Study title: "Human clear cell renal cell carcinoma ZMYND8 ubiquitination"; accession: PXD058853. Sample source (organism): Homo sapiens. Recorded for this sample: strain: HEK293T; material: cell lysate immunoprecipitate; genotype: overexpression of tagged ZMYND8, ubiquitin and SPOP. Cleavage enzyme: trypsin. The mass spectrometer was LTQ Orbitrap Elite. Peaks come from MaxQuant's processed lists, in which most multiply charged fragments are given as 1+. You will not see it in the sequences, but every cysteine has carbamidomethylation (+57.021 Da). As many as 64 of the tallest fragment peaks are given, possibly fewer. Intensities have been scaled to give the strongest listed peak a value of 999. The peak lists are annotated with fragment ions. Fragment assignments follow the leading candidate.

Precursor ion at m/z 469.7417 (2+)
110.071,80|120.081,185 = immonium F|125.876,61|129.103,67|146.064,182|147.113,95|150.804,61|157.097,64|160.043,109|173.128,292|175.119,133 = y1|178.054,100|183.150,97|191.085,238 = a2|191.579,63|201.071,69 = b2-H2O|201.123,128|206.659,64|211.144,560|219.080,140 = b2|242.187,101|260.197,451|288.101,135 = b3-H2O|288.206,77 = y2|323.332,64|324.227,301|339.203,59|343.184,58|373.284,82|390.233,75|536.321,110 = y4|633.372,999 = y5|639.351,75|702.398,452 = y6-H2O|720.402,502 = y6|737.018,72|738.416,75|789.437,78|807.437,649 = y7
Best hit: MSSPTFLR
Conf.: confident
Modified residues: none; Intensity explained: 51%; Cleavages seen: 6 of 7; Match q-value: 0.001; Protein match: Eukaryotic translation initiation factor 4 gamma 3 (EIF4G3, O43432); Precursor neutral mass: 937.469 Da; Peptide ends: one end was not made by the enzyme